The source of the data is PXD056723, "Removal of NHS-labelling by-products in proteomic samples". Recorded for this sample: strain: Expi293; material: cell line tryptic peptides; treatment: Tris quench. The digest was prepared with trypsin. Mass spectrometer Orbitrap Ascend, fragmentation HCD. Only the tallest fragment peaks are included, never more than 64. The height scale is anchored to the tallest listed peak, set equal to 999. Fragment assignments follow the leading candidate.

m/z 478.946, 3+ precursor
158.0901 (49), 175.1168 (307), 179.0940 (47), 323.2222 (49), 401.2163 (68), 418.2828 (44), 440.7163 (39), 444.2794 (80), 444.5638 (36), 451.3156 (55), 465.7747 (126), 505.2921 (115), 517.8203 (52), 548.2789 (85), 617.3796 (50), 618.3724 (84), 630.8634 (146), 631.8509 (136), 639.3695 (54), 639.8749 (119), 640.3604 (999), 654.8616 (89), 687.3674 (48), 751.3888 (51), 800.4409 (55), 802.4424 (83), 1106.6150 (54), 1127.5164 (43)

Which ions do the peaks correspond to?
175.1168 y1
401.2163 y3
548.2789 y4
465.7747 y7++
505.2921 b2
618.3724 b3
444.2794 b5++
517.8203 b6++
630.8634 b8++
158.0901 y1-NH3
687.3674 y5-NH3
800.4409 y6-NH3

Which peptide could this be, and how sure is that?
(tmtpro)-AELLRFPER
Posterior probability: 99%

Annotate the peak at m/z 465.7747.
The peak at m/z 465.7747 belongs to y7++, i.e. the last 7 residues (LLRFPER), charge 2+.

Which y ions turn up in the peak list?
y1, y3, y4 and y7.